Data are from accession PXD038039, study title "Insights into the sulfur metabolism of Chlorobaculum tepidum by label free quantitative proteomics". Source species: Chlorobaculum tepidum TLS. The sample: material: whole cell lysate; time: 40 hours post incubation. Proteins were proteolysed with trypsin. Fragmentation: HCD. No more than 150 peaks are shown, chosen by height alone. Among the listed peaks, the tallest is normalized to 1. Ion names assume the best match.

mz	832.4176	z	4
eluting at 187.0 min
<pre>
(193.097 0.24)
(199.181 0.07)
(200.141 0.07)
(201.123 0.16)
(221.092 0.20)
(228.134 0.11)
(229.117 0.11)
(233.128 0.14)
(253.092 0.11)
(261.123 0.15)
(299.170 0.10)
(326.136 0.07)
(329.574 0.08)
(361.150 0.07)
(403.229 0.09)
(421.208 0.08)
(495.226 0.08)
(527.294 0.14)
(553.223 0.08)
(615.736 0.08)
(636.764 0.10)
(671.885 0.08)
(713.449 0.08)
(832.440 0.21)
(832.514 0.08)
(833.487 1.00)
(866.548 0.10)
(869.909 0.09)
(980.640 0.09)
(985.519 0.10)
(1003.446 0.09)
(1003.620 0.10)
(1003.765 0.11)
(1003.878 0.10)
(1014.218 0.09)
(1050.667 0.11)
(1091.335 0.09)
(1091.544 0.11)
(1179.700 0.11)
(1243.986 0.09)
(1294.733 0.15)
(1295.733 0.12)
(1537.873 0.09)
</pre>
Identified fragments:
mz,ion
527.294,y4
866.548,y7
1050.667,y9
1179.700,y10
1294.733,y11
221.092,b2
421.208,b4
193.097,a2
495.226,internal SPYF
1295.733,y11 isotope
Possible peptides:
* GYLSPYFVTNSETMEAELDEALILIHDKK	90%
Theoretical neutral mass: 3325.6428 Da
Share of listed intensity explained: 24%
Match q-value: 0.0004
Residues whose order the peaks leave open: G1-Y2, L3-S4, P5-L18, A21-L22, H26-K29